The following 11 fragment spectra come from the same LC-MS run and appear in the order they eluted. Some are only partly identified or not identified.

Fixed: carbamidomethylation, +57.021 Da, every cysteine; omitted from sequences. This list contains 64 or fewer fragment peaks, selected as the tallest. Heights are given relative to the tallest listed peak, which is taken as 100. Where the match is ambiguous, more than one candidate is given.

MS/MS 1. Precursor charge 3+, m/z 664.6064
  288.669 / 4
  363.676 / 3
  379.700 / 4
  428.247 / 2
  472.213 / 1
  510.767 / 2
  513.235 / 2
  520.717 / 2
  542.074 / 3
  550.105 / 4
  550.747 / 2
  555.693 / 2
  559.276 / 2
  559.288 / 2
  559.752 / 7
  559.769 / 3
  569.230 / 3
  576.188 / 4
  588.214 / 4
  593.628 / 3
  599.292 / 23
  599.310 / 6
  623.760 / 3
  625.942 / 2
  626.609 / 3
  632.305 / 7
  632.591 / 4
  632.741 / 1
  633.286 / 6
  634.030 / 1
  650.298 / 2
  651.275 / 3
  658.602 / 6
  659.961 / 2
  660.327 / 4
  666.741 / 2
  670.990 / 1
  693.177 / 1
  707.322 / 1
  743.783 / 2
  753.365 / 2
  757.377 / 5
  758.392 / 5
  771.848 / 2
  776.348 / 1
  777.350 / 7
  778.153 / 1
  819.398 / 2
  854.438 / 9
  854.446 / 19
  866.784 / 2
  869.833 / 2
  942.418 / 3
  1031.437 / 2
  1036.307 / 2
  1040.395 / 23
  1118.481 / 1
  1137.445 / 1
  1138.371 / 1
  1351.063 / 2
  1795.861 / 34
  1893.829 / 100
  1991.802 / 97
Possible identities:
  RPDHSGGS[Phospho]PS[Phospho]PPTSEPAR, probability 99%
Theoretical neutral mass: 1990.7935 Da; Mass error: +1.9 ppm; Organism: Homo sapiens; Observed mass: 1990.797 Da
Assignments:
y10-H3PO4++	510.767
y10-H2O++	550.747
y5	559.288
y10++	559.752
b11-H3PO4++	569.230
b6-NH3	633.286
b6	650.298
y13-H3PO4++	651.275
parent-H2O+++	658.602
y6	660.327
b12++	666.741
b7	707.322
y14++	743.783
y7	757.377
b8-H3PO4	776.348
y8	854.438
y16++	869.833
b10-H3PO4	1040.395
y10	1118.481
b11-H3PO4	1137.445
b10	1138.371
parent	1991.802

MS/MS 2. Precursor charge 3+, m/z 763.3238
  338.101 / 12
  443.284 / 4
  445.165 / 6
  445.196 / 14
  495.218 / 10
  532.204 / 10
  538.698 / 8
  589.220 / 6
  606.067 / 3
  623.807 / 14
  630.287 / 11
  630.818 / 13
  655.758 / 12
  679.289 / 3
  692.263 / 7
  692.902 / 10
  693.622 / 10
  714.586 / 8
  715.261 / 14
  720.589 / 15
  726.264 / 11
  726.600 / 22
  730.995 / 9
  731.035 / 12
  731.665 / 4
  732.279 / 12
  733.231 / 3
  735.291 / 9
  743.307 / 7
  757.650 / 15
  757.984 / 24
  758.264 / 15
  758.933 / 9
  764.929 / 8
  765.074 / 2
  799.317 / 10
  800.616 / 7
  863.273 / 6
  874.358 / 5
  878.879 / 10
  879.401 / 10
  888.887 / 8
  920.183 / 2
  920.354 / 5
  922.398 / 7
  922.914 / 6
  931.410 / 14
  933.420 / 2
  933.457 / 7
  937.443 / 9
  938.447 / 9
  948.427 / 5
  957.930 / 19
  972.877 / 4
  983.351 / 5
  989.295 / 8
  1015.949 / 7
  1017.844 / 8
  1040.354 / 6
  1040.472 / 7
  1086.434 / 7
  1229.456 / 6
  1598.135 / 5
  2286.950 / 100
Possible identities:
  DGSGGASGTLQPS[Phospho]SGGGSSNSRER, probability 35%
  DGSGGASGTLQPSS[Phospho]GGGSSNSRER, probability 25%
  DGSGGASGTLQPSSGGGSSNS[Phospho]RER, probability 10%
  DGSGGASGTLQPSSGGGSS[Phospho]NSRER, probability 10%
Observed mass: 2286.950 Da
Assignments, assuming the first:
b6	445.165
y10-NH3++	495.218
b7	532.204
b8	589.220
y13-H3PO4++	630.287
y13++	679.289
y14++	743.307
parent-NH3+++	757.650
parent-NH3+++ isotope	757.984
y17++	878.879
y18++	922.398
b11	931.410
y20-H3PO4++	937.443
y19++	957.930

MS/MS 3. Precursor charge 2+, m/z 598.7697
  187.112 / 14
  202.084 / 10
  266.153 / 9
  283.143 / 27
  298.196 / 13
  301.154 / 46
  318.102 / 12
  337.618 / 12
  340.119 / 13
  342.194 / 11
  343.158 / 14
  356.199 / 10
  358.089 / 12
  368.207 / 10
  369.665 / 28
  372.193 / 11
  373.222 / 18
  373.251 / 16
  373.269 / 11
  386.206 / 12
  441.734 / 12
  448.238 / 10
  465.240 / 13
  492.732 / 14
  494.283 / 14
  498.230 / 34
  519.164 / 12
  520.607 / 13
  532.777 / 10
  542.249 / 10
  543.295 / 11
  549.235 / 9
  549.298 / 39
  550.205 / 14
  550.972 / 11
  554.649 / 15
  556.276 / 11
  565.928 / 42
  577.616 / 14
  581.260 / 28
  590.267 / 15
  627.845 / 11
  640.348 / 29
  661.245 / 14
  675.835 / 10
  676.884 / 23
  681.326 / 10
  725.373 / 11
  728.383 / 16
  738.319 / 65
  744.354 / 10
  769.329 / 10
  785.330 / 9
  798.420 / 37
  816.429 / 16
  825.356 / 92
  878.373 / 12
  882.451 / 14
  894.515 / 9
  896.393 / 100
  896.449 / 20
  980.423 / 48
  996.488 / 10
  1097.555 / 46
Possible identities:
  NSVASPTS[Phospho]PTR, probability 80%
  NSVASPT[Phospho]SPTR, probability 15%
Organism: Homo sapiens; Observed mass: 1195.525 Da
Assignments, assuming the first:
b2	202.084
b3-H2O	283.143
b3	301.154
y3-NH3	356.199
y6++	369.665
b4	372.193
y3	373.222
y9++	498.230
y5-H3PO4	543.295
b6	556.276
parent-NH3++	590.267
y6-H3PO4	640.348
y6	738.319
y8-H3PO4	798.420
y7	825.356
y8-H2O	878.373
y8	896.393

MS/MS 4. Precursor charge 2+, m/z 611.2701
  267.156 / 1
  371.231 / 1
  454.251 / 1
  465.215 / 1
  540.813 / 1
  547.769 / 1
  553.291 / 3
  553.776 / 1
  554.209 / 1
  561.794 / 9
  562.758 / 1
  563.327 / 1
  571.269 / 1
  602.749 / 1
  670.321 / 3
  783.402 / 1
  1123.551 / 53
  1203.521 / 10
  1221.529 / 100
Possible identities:
  RDS[Phospho]LGTYSSR, probability 60%
Observed mass: 1220.526 Da
Assignments:
parent-NH3++	602.749
y6	670.321
y7	783.402
parent	1221.529

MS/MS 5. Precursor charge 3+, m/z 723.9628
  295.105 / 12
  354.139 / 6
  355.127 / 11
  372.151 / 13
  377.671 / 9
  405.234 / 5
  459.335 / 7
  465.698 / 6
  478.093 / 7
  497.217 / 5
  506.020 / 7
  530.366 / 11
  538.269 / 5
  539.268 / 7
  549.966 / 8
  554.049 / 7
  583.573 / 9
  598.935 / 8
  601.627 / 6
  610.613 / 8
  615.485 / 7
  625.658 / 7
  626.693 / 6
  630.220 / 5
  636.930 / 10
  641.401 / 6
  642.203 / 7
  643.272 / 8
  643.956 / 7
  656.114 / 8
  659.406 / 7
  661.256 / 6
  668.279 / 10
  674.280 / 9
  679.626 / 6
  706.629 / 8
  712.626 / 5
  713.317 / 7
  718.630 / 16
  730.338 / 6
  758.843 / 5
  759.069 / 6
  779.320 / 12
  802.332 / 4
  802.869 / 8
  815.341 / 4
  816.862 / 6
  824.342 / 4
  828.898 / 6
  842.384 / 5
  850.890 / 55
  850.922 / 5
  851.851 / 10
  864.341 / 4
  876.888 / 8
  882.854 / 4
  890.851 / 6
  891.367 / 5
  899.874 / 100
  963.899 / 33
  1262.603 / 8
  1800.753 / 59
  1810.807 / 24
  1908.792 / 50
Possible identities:
  DQQPSGS[Phospho]EGEDDDAEAALKK, probability 90%
Theoretical neutral mass: 2168.8747 Da; Mass error: -3.7 ppm; Organism: Homo sapiens; Observed mass: 2168.867 Da
Assignments:
b3-H2O	354.139
b3-NH3	355.127
b3	372.151
y4	459.335
y5	530.366
y10++	538.269
y6-H2O	641.401
y6	659.406
y14-H3PO4++	730.338
y15-H3PO4++	758.843
y14++	779.320
y17-H3PO4++	850.890
y17-NH3++	891.367
y17++	899.874
y18++	963.899
y18-H2O	1908.792

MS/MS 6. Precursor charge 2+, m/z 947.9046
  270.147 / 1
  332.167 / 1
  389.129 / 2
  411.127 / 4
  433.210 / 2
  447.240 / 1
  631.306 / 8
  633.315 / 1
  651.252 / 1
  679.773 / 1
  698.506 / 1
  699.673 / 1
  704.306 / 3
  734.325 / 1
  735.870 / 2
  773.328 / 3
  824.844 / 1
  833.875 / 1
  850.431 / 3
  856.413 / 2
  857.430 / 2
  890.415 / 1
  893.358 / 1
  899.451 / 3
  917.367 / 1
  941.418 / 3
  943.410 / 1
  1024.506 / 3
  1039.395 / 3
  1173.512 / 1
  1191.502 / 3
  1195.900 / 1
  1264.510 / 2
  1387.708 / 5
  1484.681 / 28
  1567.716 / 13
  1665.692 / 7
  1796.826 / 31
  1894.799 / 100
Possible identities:
  TQT[Phospho]PPVS[Phospho]PAPQPTEER, probability 90%
Theoretical neutral mass: 1893.7911 Da; Mass error: +1.9 ppm; Organism: Homo sapiens; Observed mass: 1893.795 Da
Assignments:
b3	411.127
y3	433.210
y5	631.306
b6	704.306
y13-NH3++	734.325
b7-H3PO4	773.328
y14-NH3++	824.844
y7	856.413
b9-H3PO4	941.418
y9	1024.506
b9	1039.395
y10-H2O	1173.512
y10	1191.502
b11	1264.510
y13	1484.681
y14-H3PO4	1567.716
y14	1665.692
parent	1894.799

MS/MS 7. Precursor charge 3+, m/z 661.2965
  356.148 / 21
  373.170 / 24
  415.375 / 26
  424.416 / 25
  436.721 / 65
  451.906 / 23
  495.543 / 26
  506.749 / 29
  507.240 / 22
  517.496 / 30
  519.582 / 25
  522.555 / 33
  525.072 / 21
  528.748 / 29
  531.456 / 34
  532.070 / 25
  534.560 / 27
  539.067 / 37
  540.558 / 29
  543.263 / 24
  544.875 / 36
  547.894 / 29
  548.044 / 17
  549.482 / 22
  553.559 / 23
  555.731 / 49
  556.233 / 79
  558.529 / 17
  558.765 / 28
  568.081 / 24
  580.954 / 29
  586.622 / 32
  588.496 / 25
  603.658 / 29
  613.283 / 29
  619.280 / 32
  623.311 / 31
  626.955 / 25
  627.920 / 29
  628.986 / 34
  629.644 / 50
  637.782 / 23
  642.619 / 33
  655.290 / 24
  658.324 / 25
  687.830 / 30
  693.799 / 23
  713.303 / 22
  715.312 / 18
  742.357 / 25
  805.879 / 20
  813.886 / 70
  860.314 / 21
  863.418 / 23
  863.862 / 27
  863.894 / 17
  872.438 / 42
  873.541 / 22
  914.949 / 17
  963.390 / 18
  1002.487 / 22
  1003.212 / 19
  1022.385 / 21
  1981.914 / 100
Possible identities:
  GSLGS[Phospho]QGAKDEPEEELQK, probability 60%
Observed mass: 1980.868 Da
Assignments:
y7++	436.721
b11++	555.731
y9++	558.765
y16+++	613.283
parent-H2O+++	655.290
y11++	658.324
y13-NH3++	742.357
y15-H3PO4++	813.886
y7	872.438
b10-H2O	963.390

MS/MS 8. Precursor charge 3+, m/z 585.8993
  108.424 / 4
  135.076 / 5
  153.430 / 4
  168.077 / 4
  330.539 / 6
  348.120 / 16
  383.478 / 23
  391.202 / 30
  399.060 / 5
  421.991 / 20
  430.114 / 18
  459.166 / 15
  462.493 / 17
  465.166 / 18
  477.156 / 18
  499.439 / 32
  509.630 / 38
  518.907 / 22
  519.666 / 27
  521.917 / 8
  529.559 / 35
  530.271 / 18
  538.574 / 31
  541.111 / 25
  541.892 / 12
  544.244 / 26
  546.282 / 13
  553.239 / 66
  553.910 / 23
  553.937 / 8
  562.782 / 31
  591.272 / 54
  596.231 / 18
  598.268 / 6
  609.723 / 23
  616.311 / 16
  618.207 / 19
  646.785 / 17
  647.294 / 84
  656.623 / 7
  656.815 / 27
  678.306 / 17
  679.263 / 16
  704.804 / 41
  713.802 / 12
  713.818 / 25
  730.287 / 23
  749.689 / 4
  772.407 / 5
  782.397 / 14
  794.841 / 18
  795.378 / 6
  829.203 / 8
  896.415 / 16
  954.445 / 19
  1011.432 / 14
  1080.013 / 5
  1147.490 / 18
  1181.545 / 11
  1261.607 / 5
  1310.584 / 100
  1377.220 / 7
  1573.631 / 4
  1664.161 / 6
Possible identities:
  S[Phospho]YDEGLDDYREDAK, probability 90%
Theoretical neutral mass: 1754.6673 Da; Mass error: +5.0 ppm; Organism: Homo sapiens; Observed mass: 1754.676 Da
Assignments:
b3-H3PO4	348.120
y6++	391.202
b4-H3PO4	477.156
parent-H3PO4+++	553.239
y10++	591.272
y11-H2O++	646.785
y11-NH3++	647.294
y12-NH3++	704.804
y13++	794.841
y7	896.415
y8	1011.432
y10	1181.545
y11	1310.584

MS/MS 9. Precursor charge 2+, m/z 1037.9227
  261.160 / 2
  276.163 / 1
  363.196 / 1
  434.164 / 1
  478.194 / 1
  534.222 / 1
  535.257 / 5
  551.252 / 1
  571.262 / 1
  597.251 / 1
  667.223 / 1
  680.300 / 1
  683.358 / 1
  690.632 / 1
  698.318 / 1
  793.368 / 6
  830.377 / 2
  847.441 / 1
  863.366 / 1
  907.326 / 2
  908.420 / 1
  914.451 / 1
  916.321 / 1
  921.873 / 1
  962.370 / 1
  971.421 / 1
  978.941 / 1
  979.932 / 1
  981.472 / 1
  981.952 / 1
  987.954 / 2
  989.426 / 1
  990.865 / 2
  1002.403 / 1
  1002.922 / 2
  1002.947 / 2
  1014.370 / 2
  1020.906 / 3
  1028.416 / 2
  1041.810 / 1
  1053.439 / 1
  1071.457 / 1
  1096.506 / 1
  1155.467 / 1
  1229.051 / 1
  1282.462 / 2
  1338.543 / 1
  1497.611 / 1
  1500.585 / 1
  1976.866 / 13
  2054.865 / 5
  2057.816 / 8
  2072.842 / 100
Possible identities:
  AYQDTTLNSSS[Phospho]EYCVEK, probability 25%
  AYQDTTLNSS[Phospho]SEYCVEK, probability 25%
  AYQDTTLNS[Phospho]SSEYCVEK, probability 25%
  AYQDTTLNSSSEY[Phospho]CVEK, probability 10%
Organism: Homo sapiens; Observed mass: 2073.831 Da
Assignments, assuming the first:
b4	478.194
y4	535.257
b6	680.300
y5	698.318
b7	793.368
y16++	1002.403
y10	1282.462

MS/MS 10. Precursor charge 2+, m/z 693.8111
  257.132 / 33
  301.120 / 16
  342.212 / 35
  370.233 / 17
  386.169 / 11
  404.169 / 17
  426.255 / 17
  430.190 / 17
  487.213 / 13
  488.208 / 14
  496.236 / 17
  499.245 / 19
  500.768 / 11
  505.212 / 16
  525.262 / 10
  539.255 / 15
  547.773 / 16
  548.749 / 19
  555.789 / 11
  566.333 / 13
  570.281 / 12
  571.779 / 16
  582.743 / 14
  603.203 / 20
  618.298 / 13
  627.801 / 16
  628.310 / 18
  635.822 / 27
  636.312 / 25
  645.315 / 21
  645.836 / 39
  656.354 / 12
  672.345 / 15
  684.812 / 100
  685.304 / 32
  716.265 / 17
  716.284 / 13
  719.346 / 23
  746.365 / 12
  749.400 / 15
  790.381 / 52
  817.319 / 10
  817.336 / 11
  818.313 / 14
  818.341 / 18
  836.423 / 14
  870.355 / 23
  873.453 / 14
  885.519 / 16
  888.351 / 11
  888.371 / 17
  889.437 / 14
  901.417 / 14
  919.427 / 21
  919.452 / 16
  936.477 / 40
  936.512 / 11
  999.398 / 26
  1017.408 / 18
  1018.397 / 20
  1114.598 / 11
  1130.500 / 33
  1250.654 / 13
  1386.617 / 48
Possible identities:
  AGQLEATLTS[Phospho]CR, probability 85%
  AGQLEATLT[Phospho]SCR, probability 10%
Theoretical neutral mass: 1385.6010 Da; Mass error: +4.8 ppm; Organism: Homo sapiens; Observed mass: 1385.608 Da
Assignments, assuming the first:
y3-H3PO4	404.169
b5	499.245
y4-H3PO4	505.212
b6	570.281
y4	603.203
y5-H3PO4	618.298
parent-H2O++	684.812
parent-NH3++	685.304
y5	716.284
y6-H3PO4	719.346
y7-H3PO4	790.381
y6	817.336
y7-H2O	870.355
y7	888.371
y8-H3PO4	919.427
y8-H2O	999.398
y8	1017.408
y9	1130.500
parent	1386.617

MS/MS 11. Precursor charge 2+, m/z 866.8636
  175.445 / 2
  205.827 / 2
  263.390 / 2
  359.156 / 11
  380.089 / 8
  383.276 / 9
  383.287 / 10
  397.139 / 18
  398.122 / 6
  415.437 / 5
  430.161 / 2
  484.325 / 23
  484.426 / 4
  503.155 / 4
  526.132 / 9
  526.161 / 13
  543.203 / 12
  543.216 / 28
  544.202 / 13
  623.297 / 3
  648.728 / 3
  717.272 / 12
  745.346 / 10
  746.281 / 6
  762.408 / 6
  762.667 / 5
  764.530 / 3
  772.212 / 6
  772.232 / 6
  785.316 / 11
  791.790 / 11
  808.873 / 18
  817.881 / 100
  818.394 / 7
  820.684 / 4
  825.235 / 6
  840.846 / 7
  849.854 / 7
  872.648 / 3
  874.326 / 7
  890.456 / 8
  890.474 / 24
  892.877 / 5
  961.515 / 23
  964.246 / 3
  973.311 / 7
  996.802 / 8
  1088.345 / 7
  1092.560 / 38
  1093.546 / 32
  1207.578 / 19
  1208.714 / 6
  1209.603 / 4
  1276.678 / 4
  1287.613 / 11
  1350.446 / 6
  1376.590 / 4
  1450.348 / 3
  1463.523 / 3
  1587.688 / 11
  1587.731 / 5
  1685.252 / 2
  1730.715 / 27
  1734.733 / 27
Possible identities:
  RIITYNEAMDS[Phospho]PDQ, probability 99%
Theoretical neutral mass: 1731.7175 Da; Mass error: -2.8 ppm; Organism: Homo sapiens; Observed mass: 1731.713 Da
Assignments:
y3	359.156
b3	383.276
b4	484.325
y4	526.161
y5-H3PO4	543.203
y6	772.212
b13-NH3++	785.316
parent-H3PO4++	817.881
y7-H2O	825.235
y8-H3PO4	874.326
b7	890.474
b8	961.515
b9	1092.560
b10	1207.578
y11	1350.446
y12	1463.523

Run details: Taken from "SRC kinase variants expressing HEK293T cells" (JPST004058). The sample comes from Homo sapiens. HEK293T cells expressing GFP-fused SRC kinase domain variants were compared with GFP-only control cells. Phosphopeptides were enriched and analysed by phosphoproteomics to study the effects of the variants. The sample: strain: HEK293T; material: cell lysate; extract: TiO2 phosphopeptide enrichment; genotype: GFP only (control). Protein cleavage by trypsin.